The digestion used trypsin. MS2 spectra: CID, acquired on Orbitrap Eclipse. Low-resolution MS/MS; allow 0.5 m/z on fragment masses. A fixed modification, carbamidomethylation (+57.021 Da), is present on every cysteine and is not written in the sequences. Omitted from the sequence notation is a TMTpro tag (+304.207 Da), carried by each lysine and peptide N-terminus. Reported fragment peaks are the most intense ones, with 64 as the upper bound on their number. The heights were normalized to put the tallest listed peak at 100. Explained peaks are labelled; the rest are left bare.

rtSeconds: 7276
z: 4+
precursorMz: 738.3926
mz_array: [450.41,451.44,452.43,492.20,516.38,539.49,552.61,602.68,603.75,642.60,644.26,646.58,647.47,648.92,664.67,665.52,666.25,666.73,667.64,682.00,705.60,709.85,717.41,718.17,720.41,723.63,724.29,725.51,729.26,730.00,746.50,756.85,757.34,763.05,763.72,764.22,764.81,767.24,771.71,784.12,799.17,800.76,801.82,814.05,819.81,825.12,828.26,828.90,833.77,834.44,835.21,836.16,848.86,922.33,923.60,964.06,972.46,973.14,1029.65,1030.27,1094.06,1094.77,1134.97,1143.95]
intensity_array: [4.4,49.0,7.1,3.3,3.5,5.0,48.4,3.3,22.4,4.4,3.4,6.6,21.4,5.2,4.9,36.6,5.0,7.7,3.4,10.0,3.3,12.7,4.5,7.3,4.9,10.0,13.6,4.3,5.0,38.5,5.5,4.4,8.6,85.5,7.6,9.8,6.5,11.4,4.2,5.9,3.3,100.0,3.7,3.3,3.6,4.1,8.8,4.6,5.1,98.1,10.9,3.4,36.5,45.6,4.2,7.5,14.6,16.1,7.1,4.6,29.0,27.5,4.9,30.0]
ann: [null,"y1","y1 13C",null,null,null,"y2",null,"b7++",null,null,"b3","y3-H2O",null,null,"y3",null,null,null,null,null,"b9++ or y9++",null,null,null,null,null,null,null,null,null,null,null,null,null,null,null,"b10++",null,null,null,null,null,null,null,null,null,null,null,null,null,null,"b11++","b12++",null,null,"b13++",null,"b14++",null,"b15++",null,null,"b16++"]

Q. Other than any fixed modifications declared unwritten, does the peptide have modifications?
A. No, there is none to report.

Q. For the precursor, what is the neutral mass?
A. The value is 2949.541 Da, the product of (m/z − 1.00728) and 4.

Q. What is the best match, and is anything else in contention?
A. VLEFHFEPNDYFTNEVLTK (prob. 99%)

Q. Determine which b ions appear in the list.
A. b3, b7, b10, b11, b12, b13, b14, b15 and b16.

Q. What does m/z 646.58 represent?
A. The peak at m/z 646.58 comes from b3, that is, the first 3 residues (VLE), charge 1+.

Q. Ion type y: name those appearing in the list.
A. y1, y2 and y3.